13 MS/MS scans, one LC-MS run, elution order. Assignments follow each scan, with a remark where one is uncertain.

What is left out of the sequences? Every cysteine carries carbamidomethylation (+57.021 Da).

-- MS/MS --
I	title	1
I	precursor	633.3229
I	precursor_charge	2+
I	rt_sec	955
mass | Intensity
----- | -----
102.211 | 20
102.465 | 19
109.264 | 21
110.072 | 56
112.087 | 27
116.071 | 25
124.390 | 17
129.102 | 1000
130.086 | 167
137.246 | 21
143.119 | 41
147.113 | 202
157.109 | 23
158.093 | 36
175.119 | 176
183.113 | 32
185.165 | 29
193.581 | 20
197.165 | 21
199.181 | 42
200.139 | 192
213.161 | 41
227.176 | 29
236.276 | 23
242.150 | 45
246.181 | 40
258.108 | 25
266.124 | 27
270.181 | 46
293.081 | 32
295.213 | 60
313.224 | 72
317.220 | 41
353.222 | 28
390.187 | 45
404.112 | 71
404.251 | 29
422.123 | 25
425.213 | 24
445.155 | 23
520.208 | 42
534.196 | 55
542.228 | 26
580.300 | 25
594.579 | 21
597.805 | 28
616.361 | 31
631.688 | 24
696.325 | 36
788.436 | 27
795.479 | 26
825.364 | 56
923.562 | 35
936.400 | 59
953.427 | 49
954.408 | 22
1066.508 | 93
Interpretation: AKLQEM[Dioxidation]ESAVK, probability 0.90
PTMs: dioxidation on M6 | Formula: C52H92N14O20S | Monoisotopic mass: 1264.6333 Da | Mass error: -1.6 ppm | Organism: Mus musculus
Annotated peaks:
129.102,y1-H2O+
147.113,y1+
200.139,b2+
130.086,y1-NH3+
1066.508,y9+
313.224,b3+
404.112,internal EM[Dioxidation]E-H2O
295.213,b3-H2O+
936.400,y8-NH3+
825.364,y7+
953.427,y8+
317.220,y3+
246.181,y2+
696.325,y6+
183.113,b2-NH3+
404.251,y4+
597.805,y10++
422.123,internal EM[Dioxidation]E

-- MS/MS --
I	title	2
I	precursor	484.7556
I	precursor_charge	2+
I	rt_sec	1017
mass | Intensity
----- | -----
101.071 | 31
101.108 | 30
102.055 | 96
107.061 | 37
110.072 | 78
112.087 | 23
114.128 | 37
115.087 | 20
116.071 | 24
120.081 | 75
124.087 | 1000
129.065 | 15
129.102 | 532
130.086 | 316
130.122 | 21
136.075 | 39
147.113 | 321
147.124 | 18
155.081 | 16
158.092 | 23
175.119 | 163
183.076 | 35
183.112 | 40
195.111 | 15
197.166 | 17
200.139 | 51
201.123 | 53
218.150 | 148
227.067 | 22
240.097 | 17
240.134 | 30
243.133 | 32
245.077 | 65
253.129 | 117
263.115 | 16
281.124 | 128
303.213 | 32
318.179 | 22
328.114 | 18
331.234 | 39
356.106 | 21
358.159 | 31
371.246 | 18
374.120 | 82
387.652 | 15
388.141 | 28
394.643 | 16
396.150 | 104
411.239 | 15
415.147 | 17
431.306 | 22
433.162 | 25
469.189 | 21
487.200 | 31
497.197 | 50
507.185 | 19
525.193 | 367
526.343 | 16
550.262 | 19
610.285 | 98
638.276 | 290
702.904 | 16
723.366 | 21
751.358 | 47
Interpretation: HE[Methyl]DELLAK, probability 0.90
PTMs: methylation on E2 | Formula: C42H69N11O15 | Monoisotopic mass: 967.4975 Da | Mass error: -0.8 ppm | Organism: Mus musculus
Annotated peaks:
129.102,y1-H2O+
525.193,b4+
147.113,y1+
130.086,y1-NH3+
638.276,b5+
218.150,y2+
281.124,b2+
253.129,a2+
396.150,b3+
610.285,a5+
102.055,E immonium
110.072,H immonium
201.123,y2-NH3+
200.139,y2-H2O+
497.197,a4+
751.358,b6+
331.234,y3+
358.159,internal DEL
101.108,K immonium
723.366,a6+
507.185,b4-H2O+
263.115,b2-H2O+

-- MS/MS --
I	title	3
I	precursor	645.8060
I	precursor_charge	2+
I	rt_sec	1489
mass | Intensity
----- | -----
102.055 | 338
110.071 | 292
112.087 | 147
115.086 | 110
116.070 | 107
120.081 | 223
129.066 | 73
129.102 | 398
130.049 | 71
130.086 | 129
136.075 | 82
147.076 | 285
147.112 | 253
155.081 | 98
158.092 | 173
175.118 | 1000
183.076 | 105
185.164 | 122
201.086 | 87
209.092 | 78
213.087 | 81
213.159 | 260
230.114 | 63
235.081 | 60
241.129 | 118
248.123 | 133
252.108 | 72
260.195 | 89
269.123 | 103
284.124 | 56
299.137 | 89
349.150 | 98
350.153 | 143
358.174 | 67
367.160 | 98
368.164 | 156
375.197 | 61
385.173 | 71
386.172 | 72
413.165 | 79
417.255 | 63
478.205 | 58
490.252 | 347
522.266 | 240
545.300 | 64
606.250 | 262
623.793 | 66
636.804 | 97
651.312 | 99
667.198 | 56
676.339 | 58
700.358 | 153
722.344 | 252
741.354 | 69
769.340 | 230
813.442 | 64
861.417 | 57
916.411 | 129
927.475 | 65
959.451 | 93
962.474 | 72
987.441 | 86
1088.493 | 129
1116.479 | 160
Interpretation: EAE[Dehydrated]TRAEFAER, probability 0.85
PTMs: dehydration on E3 | Formula: C54H83N17O20 | Monoisotopic mass: 1289.6000 Da | Mass error: -2.0 ppm
Annotated peaks:
175.118,y1+
490.252,y8++
102.055,a1+
722.344,y6+
522.266,y4+
769.340,b7+
120.081,F immonium
158.092,y1-NH3+
1116.479,b10+
112.087,R-NH3 immonium
1088.493,a10+
916.411,b8+
183.076,b2-H2O+
651.312,y5+
636.804,precursor-H2O++
959.451,a9+
201.086,b2+
987.441,b9+
213.087,internal E[Dehydrated]T
413.165,b4+
962.474,y8-NH3+
385.173,b7++
741.354,a7+
358.174,y3-NH3+
375.197,y3+
861.417,y7-NH3+
284.124,a3+

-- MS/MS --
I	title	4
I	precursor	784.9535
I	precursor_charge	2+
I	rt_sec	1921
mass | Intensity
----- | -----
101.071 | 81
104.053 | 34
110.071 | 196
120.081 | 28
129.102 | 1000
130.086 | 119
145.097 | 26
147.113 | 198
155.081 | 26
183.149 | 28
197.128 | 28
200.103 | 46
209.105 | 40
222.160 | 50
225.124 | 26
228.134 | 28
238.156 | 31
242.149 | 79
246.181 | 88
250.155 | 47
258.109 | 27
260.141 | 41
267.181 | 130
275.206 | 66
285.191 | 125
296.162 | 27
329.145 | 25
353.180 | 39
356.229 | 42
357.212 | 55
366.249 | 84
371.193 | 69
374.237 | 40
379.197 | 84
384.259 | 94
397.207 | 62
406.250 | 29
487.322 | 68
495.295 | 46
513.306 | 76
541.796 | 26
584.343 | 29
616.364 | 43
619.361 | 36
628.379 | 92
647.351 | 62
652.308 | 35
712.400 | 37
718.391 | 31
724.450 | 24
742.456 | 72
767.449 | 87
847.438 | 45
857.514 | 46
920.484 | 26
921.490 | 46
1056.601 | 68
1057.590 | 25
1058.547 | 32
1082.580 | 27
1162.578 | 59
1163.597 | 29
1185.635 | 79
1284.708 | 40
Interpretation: K[Formyl]KVEAQLQELQVK, probability 0.60; KK[Formyl]VEAQLQELQVK, probability 0.20; [Formyl]-KKVEAQLQELQVK, probability 0.10
Organism: Mus musculus
Annotated peaks for the first candidate:
129.102,a1+
147.113,y1+
267.181,b2-H2O+
285.191,b2+
130.086,y1-NH3+
384.259,b3+
246.181,y2+
366.249,b3-H2O+
101.071,Q immonium
1185.635,y10+
242.149,internal QL
513.306,b4+
371.193,internal LQE
487.322,y4+
1056.601,y9+
357.212,y3-NH3+
200.103,internal AQ
857.514,y7+
495.295,b4-H2O+
616.364,y5+
356.229,y3-H2O+
374.237,y3+
1284.708,y11+
353.180,internal LQE-H2O
712.400,b6+
584.343,b5+
228.134,internal QV
1082.580,b9+
258.109,internal QE
541.796,b9++
329.145,internal EAQ

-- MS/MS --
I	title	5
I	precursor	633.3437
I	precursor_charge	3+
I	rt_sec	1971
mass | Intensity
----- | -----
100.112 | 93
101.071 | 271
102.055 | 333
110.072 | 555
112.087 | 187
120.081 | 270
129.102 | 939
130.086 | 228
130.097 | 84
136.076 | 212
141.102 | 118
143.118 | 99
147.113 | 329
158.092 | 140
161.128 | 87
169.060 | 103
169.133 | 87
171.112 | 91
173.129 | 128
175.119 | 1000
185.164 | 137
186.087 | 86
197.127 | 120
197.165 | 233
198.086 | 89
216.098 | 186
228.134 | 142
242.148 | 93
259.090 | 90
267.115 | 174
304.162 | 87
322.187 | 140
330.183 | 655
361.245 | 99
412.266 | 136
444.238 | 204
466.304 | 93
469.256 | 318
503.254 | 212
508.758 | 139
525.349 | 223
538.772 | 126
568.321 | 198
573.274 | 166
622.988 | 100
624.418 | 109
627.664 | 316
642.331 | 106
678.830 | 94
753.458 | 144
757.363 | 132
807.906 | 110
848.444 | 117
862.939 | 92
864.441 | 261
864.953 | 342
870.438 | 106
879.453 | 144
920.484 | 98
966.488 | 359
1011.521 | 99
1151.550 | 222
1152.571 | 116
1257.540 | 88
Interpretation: R[Methyl]IQLVEEELDRAQER, probability 0.90
PTMs: methylation on R1 | Formula: C79H136N26O28 | Monoisotopic mass: 1897.0017 Da | Mass error: +4.0 ppm
Annotated peaks:
175.119,y1+
330.183,y5++
102.055,E immonium
627.664,precursor-NH3+++
101.071,Q immonium
864.441,y14++
525.349,b4+
503.254,y4+
444.238,y7++
112.087,R-NH3 immonium
573.274,y9++
753.458,b6+
158.092,y1-NH3+
508.758,y8++
412.266,b3+
757.363,y6-NH3+
807.906,y13++
624.418,b5+
642.331,y5-NH3+
870.438,y7-NH3+
678.830,y11-NH3++
304.162,y2+

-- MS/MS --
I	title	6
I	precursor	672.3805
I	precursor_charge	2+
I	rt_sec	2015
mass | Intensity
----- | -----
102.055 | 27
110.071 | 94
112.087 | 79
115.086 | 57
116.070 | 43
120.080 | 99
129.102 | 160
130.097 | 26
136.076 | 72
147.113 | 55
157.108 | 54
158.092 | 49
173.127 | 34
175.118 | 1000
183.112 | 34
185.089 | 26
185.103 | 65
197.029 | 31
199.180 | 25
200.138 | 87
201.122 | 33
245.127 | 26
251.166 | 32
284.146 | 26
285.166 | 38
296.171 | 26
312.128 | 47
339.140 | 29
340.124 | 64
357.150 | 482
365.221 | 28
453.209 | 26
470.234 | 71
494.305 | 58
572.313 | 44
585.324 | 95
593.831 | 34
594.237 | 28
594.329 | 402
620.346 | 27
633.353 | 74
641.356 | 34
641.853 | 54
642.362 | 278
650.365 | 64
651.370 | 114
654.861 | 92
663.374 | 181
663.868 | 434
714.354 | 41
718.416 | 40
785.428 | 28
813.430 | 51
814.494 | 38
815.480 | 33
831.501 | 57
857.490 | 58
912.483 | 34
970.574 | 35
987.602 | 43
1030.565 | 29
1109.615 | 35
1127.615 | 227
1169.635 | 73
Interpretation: [Formyl]-RGDLPFVVTRR, probability 0.65
Annotated peaks:
175.118,y1+
357.150,b3+
663.868,precursor-NH3++
663.374,precursor-H2O++
120.080,F immonium
585.324,b10++
112.087,R-NH3 immonium
1169.635,b10+
470.234,b4+
185.103,b1+
340.124,b3-NH3+
494.305,y8++
857.490,y7-NH3+
157.108,a1+
813.430,b7+
158.092,y1-NH3+
987.602,y8+
714.354,b6+
970.574,y8-NH3+
912.483,b8+
183.112,internal VT-H2O
173.127,internal VT-CO
201.122,internal VT
339.140,b3-H2O+
785.428,a7+
245.127,internal PF
284.146,b5++
453.209,b4-NH3+

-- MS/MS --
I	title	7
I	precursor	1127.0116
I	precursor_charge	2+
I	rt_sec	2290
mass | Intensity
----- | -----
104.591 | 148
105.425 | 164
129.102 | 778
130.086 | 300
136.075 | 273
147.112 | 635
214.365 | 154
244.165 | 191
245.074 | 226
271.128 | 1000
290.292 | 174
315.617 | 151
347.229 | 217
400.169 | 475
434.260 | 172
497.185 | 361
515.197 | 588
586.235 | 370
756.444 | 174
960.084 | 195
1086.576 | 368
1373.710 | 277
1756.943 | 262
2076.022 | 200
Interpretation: [Formyl]-ELEDATETADAM[Oxidation]NREVSSLK, probability 0.40
Annotated peaks:
271.128,b2+
129.102,y1-H2O+
147.112,y1+
515.197,b4+
400.169,b3+
586.235,b5+
497.185,b4-H2O+
130.086,y1-NH3+
245.074,internal ED
347.229,y3+
434.260,y4+

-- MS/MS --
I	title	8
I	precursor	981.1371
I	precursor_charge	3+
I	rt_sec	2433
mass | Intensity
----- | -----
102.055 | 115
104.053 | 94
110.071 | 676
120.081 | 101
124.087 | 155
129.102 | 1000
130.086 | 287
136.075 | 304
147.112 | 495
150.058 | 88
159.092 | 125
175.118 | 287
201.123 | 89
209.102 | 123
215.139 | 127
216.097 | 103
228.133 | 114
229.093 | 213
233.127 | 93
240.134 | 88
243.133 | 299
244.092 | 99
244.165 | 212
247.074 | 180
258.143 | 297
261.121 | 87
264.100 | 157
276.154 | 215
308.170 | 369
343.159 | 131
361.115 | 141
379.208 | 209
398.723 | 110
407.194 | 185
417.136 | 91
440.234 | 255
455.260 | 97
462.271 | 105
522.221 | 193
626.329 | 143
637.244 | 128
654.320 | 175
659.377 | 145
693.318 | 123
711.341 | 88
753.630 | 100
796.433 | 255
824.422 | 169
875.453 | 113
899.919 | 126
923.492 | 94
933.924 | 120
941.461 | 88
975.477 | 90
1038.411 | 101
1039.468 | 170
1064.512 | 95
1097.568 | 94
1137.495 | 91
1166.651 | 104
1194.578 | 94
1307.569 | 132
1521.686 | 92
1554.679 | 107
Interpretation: VAHAKEENLSM[Oxidation]HQM[Oxidation]LDQTLLELNNM, probability 0.40
Annotated peaks:
110.071,H immonium
308.170,b3+
379.208,b4+
247.074,y2-NH3+
1039.468,b18-H2O++
264.100,y2+
361.115,y3-NH3+
933.924,b16++
102.055,E immonium
104.053,M immonium
150.058,y1+

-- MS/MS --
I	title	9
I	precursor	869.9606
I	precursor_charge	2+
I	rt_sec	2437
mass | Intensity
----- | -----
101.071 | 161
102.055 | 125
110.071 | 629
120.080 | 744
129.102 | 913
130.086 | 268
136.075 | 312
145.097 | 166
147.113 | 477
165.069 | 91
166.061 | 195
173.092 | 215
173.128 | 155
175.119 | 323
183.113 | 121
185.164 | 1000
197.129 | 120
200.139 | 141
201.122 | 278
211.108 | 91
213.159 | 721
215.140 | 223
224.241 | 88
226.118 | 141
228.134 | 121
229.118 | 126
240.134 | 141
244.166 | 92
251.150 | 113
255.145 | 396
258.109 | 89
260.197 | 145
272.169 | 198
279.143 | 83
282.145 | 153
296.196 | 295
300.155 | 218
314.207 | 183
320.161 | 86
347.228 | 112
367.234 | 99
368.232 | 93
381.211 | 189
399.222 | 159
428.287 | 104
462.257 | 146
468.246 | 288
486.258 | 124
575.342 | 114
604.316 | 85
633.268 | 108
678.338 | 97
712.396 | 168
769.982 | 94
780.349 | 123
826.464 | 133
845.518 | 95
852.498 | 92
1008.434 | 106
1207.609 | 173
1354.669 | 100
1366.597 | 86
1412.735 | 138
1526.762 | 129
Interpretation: VITAFND[Dehydrated]GLNHLDSLK, probability 0.85
PTMs: dehydration on D7 | Formula: C78H123N21O24 | Monoisotopic mass: 1737.9050 Da | Mass error: +1.0 ppm
Annotated peaks:
185.164,a2+
129.102,y1-H2O+
120.080,F immonium
213.159,b2+
110.071,H immonium
147.113,y1+
296.196,b3-H2O+
201.122,internal SL
130.086,y1-NH3+
215.140,internal IT
173.092,internal TA
314.207,b3+
1207.609,y11+
712.396,y6+
145.097,internal TA-CO
173.128,internal SL-CO
462.257,y4+
260.197,y2+
200.139,internal LN-CO
1526.762,y14+
229.118,internal LD
183.113,internal SL-H2O
228.134,internal LN
197.129,internal IT-H2O
575.342,y5+
251.150,internal HL
347.228,y3+
1354.669,y12+
367.234,b4-H2O+
320.161,internal TAF
604.316,y11++

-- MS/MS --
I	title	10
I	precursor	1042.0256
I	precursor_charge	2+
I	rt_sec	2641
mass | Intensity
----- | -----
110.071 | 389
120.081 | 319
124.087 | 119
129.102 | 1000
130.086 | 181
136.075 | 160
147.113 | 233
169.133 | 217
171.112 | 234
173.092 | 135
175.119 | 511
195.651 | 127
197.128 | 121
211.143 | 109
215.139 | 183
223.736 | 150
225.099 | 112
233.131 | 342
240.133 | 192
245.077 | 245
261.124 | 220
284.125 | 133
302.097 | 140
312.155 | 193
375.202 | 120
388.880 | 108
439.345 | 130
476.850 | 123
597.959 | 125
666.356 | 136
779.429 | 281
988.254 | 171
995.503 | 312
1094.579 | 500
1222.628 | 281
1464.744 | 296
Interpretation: M[Oxidation]IDELNKQVSELSQLYR selected as M+1, probability 0.65; M[Oxidation]IDELN[Deamidated]KQVSELSQLYR, probability 0.20
Organism: Mus musculus
Annotated peaks for the first candidate:
175.119,y1+
1094.579,y9+
233.131,a2+
995.503,y8+
1464.744,y12+
779.429,y6+
1222.628,y10+
261.124,b2+
136.075,Y immonium
666.356,y5+
197.128,b2-CH4SO+

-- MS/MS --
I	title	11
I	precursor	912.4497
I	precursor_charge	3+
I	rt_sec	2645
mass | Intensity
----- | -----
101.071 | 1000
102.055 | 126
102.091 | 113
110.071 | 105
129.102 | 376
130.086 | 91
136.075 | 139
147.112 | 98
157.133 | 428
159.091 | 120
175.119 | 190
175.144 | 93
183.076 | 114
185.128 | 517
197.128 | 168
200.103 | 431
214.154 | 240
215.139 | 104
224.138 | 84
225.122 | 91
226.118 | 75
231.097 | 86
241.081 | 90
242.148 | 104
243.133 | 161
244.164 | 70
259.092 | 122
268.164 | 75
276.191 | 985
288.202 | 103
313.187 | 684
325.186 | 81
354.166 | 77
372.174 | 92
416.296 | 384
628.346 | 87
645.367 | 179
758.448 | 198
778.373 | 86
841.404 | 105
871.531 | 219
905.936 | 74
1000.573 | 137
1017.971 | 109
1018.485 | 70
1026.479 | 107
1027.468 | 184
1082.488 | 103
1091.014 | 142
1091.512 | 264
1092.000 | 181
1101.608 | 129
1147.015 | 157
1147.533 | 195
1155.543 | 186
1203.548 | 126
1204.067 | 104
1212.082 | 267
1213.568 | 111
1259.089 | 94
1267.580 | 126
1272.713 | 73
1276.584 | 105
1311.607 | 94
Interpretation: IAQLEEELEEEQGNTELINDRLK, carrying a sodium ion in place of a proton (+21.982 Da) at an undetermined site, probability 0.90
Organism: Mus musculus
Annotated peaks:
101.071,Q immonium
313.187,b3+
185.128,b2+
157.133,a2+
416.296,y3+
129.102,y1-H2O+
1212.082,y20++
1091.512,y18++ isotope
871.531,y7+
758.448,y6+
1155.543,y19++
645.367,y5+
1147.015,y19-NH3++
1091.014,y18++
1000.573,y8+
1101.608,y9+
1267.580,y21-NH3++
1203.548,y20-NH3++
102.055,E immonium
1017.971,y17-NH3++
1026.479,y17++
1082.488,y18-NH3++
147.112,y1+
1311.607,y22++
372.174,internal LEE
130.086,y1-NH3+
628.346,y5-NH3+
354.166,internal LEE-H2O

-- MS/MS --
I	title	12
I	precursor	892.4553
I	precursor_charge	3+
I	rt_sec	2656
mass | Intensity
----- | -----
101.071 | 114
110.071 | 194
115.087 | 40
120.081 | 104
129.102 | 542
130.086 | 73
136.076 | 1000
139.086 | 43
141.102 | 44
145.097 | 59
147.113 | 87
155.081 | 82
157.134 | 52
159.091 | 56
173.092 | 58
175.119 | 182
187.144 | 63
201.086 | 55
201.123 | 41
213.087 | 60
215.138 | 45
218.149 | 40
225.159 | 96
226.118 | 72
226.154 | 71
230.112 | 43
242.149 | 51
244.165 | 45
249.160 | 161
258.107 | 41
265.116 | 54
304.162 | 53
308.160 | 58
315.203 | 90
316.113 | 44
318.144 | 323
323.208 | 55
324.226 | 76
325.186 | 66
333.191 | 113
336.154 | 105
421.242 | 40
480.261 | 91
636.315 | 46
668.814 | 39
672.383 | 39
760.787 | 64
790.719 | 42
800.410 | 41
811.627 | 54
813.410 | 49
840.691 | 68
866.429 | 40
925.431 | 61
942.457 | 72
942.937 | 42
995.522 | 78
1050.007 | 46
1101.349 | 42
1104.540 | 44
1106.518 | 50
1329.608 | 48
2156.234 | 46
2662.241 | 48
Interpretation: ATYIQTIEEGINTHTHAAKDFWK selected as M+1, probability 0.85
PTMs: none | Formula: C121H180N32O37 | Monoisotopic mass: 2673.3187 Da | Organism: Mus musculus
Annotated peaks:
136.076,Y immonium
129.102,y1-H2O+
318.144,b3-H2O+
110.071,H immonium
101.071,Q immonium
333.191,y2+
336.154,b3+
120.081,F immonium
480.261,y3+
147.113,y1+
155.081,b2-H2O+
130.086,y1-NH3+
942.457,y16++
187.144,internal TI-CO
145.097,a2+
308.160,a3+
173.092,b2+
159.091,W immonium
265.116,internal TY
242.149,internal IQ
1106.518,b10+
813.410,y14++
215.138,internal TI
1104.540,y19-H2O++
316.113,internal EEG
230.112,internal QT

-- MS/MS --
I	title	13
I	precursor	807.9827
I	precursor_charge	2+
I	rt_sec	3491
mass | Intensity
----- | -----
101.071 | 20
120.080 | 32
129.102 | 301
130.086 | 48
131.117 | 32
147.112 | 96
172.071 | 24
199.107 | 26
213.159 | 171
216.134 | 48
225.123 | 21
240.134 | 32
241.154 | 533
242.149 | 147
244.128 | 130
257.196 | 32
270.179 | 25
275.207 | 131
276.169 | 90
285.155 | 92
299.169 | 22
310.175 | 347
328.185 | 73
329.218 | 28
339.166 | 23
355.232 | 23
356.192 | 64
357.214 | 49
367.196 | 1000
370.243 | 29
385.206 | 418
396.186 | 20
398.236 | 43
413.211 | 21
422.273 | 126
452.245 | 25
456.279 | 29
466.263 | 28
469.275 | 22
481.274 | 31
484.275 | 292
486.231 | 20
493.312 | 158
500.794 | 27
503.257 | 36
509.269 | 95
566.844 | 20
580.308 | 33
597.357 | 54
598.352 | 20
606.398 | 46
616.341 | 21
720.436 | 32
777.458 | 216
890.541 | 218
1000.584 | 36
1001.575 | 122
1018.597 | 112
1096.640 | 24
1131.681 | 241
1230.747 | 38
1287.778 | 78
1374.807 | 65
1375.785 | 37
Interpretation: [Formyl]-VISGVLQLGNIAFKK, probability 0.90
PTMs: formylation on the N-terminus | Formula: C75H127N19O20 | Monoisotopic mass: 1613.9505 Da | Mass error: +0.2 ppm | Organism: Mus musculus
Annotated peaks:
367.196,b4-H2O+
241.154,b2+
385.206,b4+
310.175,b3-H2O+
129.102,y1-H2O+
484.275,b5+
1131.681,y10+
890.541,y8+
777.458,y7+
213.159,a2+
493.312,y4+
242.149,internal LQ
275.207,y2+
244.128,internal SGV
422.273,y3+
1001.575,y9-NH3+
1018.597,y9+
147.112,y1+
285.155,internal LGN
276.169,internal FK
1287.778,y12+
328.185,b3+
1374.807,y13+
356.192,internal GNIA
597.357,b6+
357.214,a4+
130.086,y1-NH3+
606.398,y5+
398.236,internal GVLQ
1230.747,y11+
120.080,F immonium
257.196,y2-H2O+
720.436,y6+
456.279,a5+
466.263,b5-H2O+
270.179,internal GVL
172.071,internal GN
355.232,internal LQL
299.169,internal QLG
413.211,internal QLGN
101.071,Q immonium

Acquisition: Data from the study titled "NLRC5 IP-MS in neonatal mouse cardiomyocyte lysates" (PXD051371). Sample origin: Mus musculus. Protease for the digest: trypsin. Instrument = Q Exactive HF; fragmentation = HCD.